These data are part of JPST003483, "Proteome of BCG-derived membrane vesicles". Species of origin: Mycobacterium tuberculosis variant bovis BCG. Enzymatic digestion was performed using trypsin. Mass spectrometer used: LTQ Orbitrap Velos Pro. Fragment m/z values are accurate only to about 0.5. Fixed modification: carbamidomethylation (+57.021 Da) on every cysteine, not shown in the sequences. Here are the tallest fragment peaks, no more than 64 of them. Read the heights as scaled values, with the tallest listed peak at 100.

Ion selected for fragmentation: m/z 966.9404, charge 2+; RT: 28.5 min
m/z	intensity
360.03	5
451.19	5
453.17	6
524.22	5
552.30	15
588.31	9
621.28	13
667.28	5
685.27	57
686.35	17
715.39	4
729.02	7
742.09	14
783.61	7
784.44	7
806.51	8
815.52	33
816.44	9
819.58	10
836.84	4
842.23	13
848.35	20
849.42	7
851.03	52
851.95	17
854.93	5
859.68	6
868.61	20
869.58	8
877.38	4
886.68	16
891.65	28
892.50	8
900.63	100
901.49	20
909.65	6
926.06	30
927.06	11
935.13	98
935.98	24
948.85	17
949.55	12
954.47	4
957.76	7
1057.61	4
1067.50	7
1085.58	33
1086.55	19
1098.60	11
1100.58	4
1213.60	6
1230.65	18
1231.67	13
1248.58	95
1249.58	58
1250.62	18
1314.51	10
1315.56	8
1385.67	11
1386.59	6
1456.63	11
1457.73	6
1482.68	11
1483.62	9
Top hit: ETFVAATDHIYPHM(ox)AVD
Probability correct: 0.99
Elemental formula: C86H125N21O28S
Matched intensity: 59%
Stretches of unproven order: E1-V4, H9-I10
Identified fragments: {"b3-18": 360.03, "y4": 451.19, "y5": 588.31, "y6-18": 667.28, "y6": 685.27, "y6 isotope": 686.35, "y13^2": 729.02, "b13^2": 742.09, "b14^2": 815.52, "y7": 848.35, "y7 isotope": 849.42, "b15^2": 851.03, "b16^2": 900.63, "b9-18": 954.47, "a10": 1057.61, "b10-18": 1067.50, "b10": 1085.58, "b10 isotope": 1086.55, "y9": 1098.60, "y10": 1213.60, "b11-18": 1230.65, "b11-18 isotope": 1231.67, "b11": 1248.58, "b11 isotope": 1249.58, "y11": 1314.51, "y11 isotope": 1315.56, "y12": 1385.67, "y12 isotope": 1386.59, "y13": 1456.63, "y13 isotope": 1457.73, "b13": 1482.68, "b13 isotope": 1483.62}